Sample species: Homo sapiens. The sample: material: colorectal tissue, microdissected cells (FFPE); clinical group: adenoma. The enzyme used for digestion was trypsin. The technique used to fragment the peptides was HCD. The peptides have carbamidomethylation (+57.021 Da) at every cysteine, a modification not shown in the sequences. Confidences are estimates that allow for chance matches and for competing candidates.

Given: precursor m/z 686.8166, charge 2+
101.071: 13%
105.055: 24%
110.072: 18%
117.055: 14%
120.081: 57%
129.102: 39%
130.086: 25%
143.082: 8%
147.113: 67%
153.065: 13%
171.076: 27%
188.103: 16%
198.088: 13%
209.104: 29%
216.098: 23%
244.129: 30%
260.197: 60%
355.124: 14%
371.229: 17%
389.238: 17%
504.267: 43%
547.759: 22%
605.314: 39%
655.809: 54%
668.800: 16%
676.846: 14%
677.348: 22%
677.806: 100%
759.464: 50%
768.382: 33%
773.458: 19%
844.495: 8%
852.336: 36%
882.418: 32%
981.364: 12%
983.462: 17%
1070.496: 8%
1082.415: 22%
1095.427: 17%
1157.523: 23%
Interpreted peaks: 147.113 = y(1) +K, 260.197 = y(2) +L, 389.238 = y(3) +E, 504.267 = y(4) +N(deam), 605.314 = y(5) +T, 768.382 = y(6) +Y, 882.418 = y(7) +N, 983.462 = y(8) +T, 1070.496 = y(9) +S, 1157.523 = y(10) +S, 216.098 = b(2) +QS, 129.102 = y(1)-H2O, 130.086 = y(1)-NH3, 371.229 = y(3)-H2O, 198.088 = b(2)-H2O, 852.336 = b(8)-NH3, 1095.427 = b(10)-H2O, 101.071 = a(1), 188.103 = a(2), 677.806 = precursor-H2O^2
Matches:
#1 QSSSTNYTN(deam)ELK, firm, 99%
Modified residues: deamidation on N9
Calculated monoisotopic mass: 1371.6154 Da
Error: +2.4 ppm
Matched intensity: 57%
Cleavages seen: 10 of 11
From protein: LIM domain and actin-binding protein 1 (LIMA1, Q9UHB6)
Position in protein: 281-292
Species: Homo sapiens
Observed mass: 1371.619 Da